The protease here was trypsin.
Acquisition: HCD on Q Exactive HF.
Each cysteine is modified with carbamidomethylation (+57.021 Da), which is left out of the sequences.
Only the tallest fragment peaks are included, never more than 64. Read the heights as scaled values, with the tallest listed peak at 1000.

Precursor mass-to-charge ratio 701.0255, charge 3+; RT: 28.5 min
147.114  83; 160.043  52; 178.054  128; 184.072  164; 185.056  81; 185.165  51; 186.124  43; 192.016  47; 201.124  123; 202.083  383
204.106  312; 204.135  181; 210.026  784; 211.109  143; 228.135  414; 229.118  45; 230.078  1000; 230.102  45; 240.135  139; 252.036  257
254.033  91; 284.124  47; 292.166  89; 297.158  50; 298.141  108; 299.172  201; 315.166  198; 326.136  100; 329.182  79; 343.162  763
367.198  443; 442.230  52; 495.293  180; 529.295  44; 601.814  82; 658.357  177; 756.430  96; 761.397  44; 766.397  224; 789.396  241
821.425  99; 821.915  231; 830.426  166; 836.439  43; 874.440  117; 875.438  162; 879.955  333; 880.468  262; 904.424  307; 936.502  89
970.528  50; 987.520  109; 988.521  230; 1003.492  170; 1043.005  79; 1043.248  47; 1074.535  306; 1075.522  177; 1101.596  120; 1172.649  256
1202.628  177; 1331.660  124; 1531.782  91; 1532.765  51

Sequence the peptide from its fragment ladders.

Taking the precursor at m/z 701.0255 with its charge of 3+, we get a neutral mass of 2100.055 Da.

In the y series, reading runs from the C-terminus and begins at water plus a proton (19.018):
y1 147.114: +128.096 = K
y2 204.135: +57.021 = G
y3 367.198: +163.063 = Y
y4 495.293: +128.095 = K
y5 658.357: +163.064 = Y
y6 789.396: +131.039 = M
y7 904.424: +115.028 = D
y8 1003.492: +99.068 = V
y9 1074.535: +71.043 = A
y10 1202.628: +128.093 = K
y11 1331.660: +129.032 = E
y13 1531.782: +200.122 = perhaps L/I + S, or T + V (order unknown)
MH+ exceeds the last y ion by 569.28, corresponding to a gap that this step does not resolve

Reading from the N-terminal end, the b series starts at a proton (1.007):
b2 230.078: +229.071 = perhaps D + N (order unknown)
b3 343.162: +113.084 = L/I
b4 442.230: +99.068 = V

Between the cleavages of b 442.230 and y 1531.782, by the precursor mass: 128.06 = Q

Result: [229.071 Da]LVQ[200.122 Da]EKAVDMYKYGK, incomplete where a mass is shown. Read L as L or I.

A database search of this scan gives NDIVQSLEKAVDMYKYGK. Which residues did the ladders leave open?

The gap of 229.071 is ND, calculated 229.070.
The gap of 200.122 is SL, calculated 200.116.
The peptide's calculated mass is 2100.056 Da.

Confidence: almost certain, 99%
Interpreted peaks: b2+ = 230.078, b3+ = 343.162, y3+ = 367.198, internal-VQ = 228.135, a2+ = 202.083, y15++ = 879.955, y7+ = 904.424, y9+ = 1074.535, y6+ = 789.396, y14-NH3++ = 821.915, y13++ = 766.397, a3+ = 315.166, y2+ = 204.135, y4+ = 495.293, y10+ = 1202.628, y5+ = 658.357, y8+ = 1003.492, y14++ = 830.426, y11+ = 1331.660, internal-SL = 201.124, b3-NH3+ = 326.136, y14-H2O++ = 821.425, y13+ = 1531.782, internal-YK = 292.166, y16++ = 936.502, y1+ = 147.114, y10++ = 601.814, internal-QSL = 329.182, b4+ = 442.230, internal-DI = 229.118, y2-H2O+ = 186.124